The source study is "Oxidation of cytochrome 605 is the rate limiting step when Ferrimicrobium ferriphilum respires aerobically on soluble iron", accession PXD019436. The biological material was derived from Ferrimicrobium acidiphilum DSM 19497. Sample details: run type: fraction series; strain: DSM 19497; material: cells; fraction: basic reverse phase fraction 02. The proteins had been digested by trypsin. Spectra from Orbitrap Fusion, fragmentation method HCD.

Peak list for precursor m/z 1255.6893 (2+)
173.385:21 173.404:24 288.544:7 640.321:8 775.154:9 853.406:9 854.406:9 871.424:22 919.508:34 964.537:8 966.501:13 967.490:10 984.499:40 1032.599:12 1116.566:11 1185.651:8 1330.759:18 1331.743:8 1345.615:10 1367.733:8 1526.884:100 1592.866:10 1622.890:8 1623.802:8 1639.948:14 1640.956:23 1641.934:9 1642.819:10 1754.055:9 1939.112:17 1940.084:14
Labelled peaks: b9-18 (853.406), b9-18 13C (854.406), b9 (871.424), y9 (919.508), b10-18 (966.501), b10 (984.499), y10 (1032.599), y13 (1330.759), y15 (1526.884), y16 (1639.948), y16 13C (1640.956), y19 (1939.112)
Peptide: SEGAQVGELLPVGQILPTSTSVSLK
Posterior probability: 90%
Modifications: none; Intensity explained: 61%; Backbone bonds with an ion: 6 of 24; Protein match: Leucine-specific-binding protein (livK, A0A0D8FQH3); Location: 380-404; Protein's organism: Ferrimicrobium acidiphilum; Precursor neutral mass: 2509.364 Da; Termini: one end was not made by the enzyme; Order not fixed by the main ion series: S1-V6, G7-L9, P11-V12, G13-I15, P17-K25